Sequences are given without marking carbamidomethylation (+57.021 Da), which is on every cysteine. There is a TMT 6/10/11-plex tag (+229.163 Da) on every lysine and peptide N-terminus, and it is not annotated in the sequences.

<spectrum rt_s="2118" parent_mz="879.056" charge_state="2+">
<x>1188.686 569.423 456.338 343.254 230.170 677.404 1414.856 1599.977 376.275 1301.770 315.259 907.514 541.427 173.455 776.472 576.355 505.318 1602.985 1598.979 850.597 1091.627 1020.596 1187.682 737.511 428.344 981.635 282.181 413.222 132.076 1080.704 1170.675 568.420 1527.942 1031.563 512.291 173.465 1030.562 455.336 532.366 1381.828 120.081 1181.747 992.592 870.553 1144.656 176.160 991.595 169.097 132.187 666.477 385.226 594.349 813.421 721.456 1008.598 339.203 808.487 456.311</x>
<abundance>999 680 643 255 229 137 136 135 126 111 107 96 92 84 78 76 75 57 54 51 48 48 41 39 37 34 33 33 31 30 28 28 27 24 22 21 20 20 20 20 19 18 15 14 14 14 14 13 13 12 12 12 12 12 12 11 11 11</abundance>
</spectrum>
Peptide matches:
- ILIPALMVTAEK | 0.99
Molecular formula: C76[13C]8H147N15[15N]2O20S
Share of listed intensity explained: 85%
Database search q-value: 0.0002
Measured neutral mass: 1756.097 Da
Stretches of unproven order: none
Peak labels: 1188.686 y9 | 569.423 b3 | 456.338 b2 | 343.254 b1 | 230.170 cleaved tag | 677.404 y4 | 1414.856 y11 | 376.275 y1 | 1301.770 y10 | 315.259 a1 | 907.514 y6 | 541.427 a3 | 776.472 y5 | 576.355 y3 | 505.318 y2 | 850.597 b6 | 1091.627 y8 | 1020.596 y7 | 737.511 b5 | 428.344 a2 | 981.635 b7 | 282.181 int IPA | 413.222 int PALM | 1080.704 b8 | 1170.675 y9-H2O | 512.291 int PALMV | 1381.828 b11 | 1181.747 b9 | 169.097 int PA | 666.477 b4

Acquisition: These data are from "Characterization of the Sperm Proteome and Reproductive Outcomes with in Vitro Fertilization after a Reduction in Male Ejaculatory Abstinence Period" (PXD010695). Taxonomy: Homo sapiens. Experimental condition: material: sperm from semen; clinical group: normal. Enzymatic digestion was performed using trypsin. MS/MS on Orbitrap Fusion, fragmentation by HCD.